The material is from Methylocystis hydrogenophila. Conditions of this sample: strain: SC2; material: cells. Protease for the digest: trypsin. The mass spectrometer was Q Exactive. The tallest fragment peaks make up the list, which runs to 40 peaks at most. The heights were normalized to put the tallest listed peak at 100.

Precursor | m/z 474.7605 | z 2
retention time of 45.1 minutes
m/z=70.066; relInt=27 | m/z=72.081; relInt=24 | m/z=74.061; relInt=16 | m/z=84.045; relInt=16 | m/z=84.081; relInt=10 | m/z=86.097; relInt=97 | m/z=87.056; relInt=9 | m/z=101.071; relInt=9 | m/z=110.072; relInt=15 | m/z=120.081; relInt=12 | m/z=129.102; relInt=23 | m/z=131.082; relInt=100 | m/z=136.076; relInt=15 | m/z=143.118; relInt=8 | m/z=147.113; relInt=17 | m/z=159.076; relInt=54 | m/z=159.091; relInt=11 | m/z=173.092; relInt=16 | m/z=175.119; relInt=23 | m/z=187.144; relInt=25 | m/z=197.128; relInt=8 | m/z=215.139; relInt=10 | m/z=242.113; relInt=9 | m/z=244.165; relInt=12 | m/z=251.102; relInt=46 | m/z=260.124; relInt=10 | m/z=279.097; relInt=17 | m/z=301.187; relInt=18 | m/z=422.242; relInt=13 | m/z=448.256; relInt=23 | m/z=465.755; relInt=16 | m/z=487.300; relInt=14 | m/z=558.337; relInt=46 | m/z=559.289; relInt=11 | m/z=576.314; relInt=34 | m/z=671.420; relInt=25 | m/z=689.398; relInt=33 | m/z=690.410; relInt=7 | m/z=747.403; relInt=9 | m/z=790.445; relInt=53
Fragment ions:
147.113 y1
244.165 y2
301.187 y3
448.256 y4
576.314 y5
689.398 y6
790.445 y7
159.076 b2
260.124 b3
129.102 y1-H2O
559.289 y5-NH3
422.242 y8-H2O++
242.113 b3-H2O
131.082 a2
465.755 precursor-H2O++
173.092 int(AT)
187.144 int(TL-CO)
197.128 int(TL-H2O)
215.139 int(TL)
70.066 imm(P)
74.061 imm(T)
84.045 imm(Q-NH3)
84.081 imm(K-NH3)
86.097 imm(L/I)
101.071 imm(Q)
120.081 imm(F)
Leading candidate: SATLQFGPK
Reliability: 99%
Modifications: none
Molecular formula: C43H69N11O13
Monoisotopic mass: 947.5076 Da
Share of listed intensity explained: 71%
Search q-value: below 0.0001
Order not shown by the fragments: S1-A2